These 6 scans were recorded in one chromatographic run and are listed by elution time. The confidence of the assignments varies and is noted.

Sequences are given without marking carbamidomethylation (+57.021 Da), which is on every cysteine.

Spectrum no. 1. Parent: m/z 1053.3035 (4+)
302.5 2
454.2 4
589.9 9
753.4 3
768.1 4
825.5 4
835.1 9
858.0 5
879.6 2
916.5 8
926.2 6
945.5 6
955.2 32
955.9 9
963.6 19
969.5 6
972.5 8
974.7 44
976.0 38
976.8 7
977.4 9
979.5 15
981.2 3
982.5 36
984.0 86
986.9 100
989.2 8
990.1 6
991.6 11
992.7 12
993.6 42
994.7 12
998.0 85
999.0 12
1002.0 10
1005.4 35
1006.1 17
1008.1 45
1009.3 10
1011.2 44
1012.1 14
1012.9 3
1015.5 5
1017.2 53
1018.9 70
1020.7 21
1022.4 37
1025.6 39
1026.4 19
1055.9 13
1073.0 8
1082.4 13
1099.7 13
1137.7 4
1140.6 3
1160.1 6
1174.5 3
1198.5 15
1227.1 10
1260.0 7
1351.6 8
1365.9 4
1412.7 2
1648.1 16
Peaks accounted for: no ion series assigned
Sequences that fit: no confident match

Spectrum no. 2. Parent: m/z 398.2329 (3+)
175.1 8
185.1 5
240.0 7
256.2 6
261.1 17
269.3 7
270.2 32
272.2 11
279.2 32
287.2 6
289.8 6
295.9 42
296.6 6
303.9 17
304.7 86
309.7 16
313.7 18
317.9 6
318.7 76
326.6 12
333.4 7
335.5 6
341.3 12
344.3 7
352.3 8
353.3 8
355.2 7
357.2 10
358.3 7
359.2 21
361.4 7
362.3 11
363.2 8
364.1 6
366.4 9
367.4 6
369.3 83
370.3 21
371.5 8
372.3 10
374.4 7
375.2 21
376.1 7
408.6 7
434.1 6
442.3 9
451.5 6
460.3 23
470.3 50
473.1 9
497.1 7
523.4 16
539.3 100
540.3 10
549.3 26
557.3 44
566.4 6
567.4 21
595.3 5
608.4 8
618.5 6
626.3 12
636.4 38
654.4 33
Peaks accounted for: no ion series assigned
Sequences that fit: no reliable match

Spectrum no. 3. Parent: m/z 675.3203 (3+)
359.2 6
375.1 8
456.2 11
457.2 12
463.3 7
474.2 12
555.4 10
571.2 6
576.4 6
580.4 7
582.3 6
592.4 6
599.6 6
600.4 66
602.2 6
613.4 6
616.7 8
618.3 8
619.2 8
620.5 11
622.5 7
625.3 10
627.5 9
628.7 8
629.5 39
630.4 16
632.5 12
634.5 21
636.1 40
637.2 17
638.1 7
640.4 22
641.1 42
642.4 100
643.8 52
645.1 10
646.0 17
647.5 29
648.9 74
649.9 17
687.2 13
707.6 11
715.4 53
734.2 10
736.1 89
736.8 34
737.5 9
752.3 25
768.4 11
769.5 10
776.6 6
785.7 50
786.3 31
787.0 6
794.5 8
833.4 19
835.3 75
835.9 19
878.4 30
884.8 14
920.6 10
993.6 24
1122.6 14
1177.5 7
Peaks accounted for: no ion series assigned
Sequences that fit: no peptide assigned

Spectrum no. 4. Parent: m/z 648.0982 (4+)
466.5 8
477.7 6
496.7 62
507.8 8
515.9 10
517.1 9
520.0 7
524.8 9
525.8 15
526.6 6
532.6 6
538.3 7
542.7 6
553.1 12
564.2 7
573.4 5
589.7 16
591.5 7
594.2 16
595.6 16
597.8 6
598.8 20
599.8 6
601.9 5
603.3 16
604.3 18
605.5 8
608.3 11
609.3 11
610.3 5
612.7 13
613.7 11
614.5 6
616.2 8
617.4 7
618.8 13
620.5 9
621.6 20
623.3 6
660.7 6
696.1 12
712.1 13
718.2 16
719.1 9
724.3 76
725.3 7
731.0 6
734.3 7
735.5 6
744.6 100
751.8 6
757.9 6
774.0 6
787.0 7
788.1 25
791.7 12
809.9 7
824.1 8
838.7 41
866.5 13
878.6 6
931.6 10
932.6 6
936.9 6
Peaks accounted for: 496.7 is y14^3, 696.1 is y13^2, 718.2 is b8, 719.1 is b8 iso1, 724.3 is y21^3, 744.6 is y14^2, 788.1 is y15^2, 791.7 is b17^2, 838.7 is y16^2
Sequences that fit:
* GSSSTPNSPVTSPALTPGQINAHLKK (prob. 90%)
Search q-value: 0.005

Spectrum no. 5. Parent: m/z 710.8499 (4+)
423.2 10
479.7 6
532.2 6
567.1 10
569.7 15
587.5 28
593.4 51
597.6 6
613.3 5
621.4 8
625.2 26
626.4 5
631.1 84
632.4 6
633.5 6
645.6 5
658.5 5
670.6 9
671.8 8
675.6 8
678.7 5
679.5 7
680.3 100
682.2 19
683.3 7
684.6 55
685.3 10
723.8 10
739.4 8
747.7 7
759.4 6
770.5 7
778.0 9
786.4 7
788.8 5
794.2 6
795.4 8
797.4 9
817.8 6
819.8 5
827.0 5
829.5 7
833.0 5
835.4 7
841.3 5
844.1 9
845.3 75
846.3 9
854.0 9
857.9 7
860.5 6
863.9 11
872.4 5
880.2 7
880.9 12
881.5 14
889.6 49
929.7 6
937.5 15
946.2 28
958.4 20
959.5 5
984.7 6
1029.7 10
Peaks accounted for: no ion series assigned
Sequences that fit: none found

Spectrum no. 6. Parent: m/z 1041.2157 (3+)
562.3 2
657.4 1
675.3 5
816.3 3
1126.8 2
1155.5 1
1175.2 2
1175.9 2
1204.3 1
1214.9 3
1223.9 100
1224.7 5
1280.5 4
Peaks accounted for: no ion series assigned
Sequences that fit: unidentified

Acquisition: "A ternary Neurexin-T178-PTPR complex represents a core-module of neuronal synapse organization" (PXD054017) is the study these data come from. Species listed for the study: Mus musculus and Rattus norvegicus. The protease here was trypsin. Fragmentation by CID. Fragment tolerance: 0.5 m/z.